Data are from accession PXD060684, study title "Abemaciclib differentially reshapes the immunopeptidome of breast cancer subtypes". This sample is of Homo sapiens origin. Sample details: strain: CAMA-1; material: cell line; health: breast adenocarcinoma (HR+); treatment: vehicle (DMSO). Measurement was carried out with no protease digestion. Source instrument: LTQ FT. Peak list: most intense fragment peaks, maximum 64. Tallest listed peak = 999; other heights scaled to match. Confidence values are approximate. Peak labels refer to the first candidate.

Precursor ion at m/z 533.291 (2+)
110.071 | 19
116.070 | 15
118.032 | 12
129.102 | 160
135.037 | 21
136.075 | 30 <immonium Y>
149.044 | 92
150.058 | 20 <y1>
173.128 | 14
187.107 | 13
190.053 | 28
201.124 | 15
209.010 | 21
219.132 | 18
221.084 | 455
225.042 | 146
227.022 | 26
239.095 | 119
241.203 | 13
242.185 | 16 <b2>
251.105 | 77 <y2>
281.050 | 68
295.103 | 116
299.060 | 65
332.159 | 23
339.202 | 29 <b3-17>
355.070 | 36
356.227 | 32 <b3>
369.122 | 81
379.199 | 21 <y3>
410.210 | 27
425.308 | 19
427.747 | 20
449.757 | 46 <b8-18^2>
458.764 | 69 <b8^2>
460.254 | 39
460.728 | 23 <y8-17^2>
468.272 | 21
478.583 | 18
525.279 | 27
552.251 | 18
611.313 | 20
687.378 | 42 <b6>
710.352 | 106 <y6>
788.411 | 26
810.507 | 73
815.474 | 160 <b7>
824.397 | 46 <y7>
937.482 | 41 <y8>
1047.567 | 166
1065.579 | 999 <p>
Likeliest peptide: KLNPYAKTM [99%]
PTMs: none; Calculated monoisotopic mass: 1064.5689 Da; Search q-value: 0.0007; Protein's organism: Homo sapiens; Neutral mass: 1064.567 Da; Stretches of unproven order: P4-A6